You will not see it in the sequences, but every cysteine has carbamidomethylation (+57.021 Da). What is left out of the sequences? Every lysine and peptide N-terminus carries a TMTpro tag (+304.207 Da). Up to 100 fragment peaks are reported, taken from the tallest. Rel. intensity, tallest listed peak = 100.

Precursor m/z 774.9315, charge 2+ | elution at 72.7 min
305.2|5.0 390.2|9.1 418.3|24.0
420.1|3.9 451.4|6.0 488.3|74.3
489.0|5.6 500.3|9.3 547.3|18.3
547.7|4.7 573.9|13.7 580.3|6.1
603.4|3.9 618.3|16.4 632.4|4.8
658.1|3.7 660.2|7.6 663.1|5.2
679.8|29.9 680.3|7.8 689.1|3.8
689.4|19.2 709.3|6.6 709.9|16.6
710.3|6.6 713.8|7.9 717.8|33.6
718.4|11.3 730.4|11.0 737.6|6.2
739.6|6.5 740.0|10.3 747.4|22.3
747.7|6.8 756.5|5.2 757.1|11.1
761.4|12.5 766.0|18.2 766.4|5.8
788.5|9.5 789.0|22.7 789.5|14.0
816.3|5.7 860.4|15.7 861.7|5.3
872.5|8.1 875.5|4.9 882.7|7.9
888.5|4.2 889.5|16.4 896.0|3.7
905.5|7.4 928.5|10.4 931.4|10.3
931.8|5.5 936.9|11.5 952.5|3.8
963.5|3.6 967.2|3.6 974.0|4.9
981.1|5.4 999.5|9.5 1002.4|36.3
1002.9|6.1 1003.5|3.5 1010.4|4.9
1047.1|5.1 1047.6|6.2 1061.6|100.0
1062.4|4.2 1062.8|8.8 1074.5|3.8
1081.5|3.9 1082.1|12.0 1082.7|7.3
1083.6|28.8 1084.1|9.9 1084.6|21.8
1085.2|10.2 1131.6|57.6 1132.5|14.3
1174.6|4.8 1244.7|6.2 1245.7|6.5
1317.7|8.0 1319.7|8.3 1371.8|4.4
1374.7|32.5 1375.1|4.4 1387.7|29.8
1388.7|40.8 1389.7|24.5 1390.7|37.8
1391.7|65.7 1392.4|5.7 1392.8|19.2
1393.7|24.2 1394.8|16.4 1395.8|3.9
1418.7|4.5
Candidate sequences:
1. IEAAVSADLAER (prob. 99%)
PTMs: only the fixed ones | Molecular formula: C60[13C]7H114N16[15N]2O23 | Theoretical neutral mass: 1547.8480 Da | Intensity explained: 37% | Backbone bonds with an ion: 11 of 11
Fragment ions: a(1) 390.2 | b(1) 418.3 | y(4) 488.3 | b(2) 547.3 | y(5) 603.4 | b(3) 618.3 | b(4) 689.4 | y(7) 761.4 | parent-H2O++ 766.0 | b(5) 788.5 | y(8) 860.4 | b(6) 875.5 | b(7)-H2O 928.5 | y(9) 931.4 | y(10) 1002.4 | b(8) 1061.6 | b(8) iso1 1062.4 | y(11) 1131.6 | y(11) iso1 1132.5 | b(9) 1174.6 | b(10) 1245.7 | b(11) 1374.7

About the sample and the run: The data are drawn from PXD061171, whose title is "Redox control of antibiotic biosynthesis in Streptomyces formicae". The biological source of the sample is Streptomyces formicae. The sample: material: whole-cell biomass; medium: SFM agar; time: 5 days growth. Enzyme used for proteolysis: trypsin. Instrument: Orbitrap Eclipse; fragmentation: CID. The fragment scans are low resolution (about ±0.5 m/z).